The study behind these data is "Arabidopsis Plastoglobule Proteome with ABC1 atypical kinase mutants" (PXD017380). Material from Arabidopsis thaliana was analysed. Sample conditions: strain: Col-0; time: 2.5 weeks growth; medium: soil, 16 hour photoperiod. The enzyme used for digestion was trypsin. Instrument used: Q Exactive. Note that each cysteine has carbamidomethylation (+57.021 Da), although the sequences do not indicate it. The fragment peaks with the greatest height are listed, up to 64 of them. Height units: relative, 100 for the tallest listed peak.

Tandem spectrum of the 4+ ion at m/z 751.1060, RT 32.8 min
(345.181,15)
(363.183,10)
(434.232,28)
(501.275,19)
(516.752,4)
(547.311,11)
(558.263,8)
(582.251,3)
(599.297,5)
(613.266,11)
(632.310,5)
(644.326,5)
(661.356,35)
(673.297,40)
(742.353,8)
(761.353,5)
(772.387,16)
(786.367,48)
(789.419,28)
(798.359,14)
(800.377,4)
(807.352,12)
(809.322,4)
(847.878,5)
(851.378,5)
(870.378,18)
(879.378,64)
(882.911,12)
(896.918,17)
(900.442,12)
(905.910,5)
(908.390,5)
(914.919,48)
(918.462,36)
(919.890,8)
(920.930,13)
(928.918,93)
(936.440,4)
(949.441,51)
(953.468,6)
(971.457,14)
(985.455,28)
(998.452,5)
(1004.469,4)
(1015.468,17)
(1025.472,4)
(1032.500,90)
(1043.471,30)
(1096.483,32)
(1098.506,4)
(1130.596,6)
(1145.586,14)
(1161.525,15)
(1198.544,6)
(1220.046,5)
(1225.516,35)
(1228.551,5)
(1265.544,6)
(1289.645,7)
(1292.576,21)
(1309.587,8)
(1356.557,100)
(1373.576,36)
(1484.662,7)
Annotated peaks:
- y3, 363.18
- y4, 434.23
- y5, 547.31
- y6, 661.36
- y7, 789.42
- y8, 918.46
- y9, 1032.50
- y9²⁺, 516.75
- y10, 1145.59
- y17²⁺, 953.47
- b5, 558.26
- b6, 673.30
- b7, 786.37
- b8, 949.44
- b9, 1096.48
- b10, 1225.52
- b10²⁺, 613.27
- b11, 1356.56
- b12, 1484.66
- b13²⁺, 807.35
- b15²⁺, 879.38
- b16²⁺, 928.92
- b17²⁺, 985.46
- y3-H2O, 345.18
- y6-NH3, 644.33
- y7-NH3, 772.39
- y8-H2O, 900.44
- y9-NH3, 1015.47
- b10-CH4SO, 1161.53
- b13-H2O²⁺, 798.36
- b15-H2O²⁺, 870.38
Assignment: TREGNDLYM(ox)EMKESGVINEQNLAESK, 50%; or TREGNDLYM(ox)EMKESGVINEQNIAESK, 50%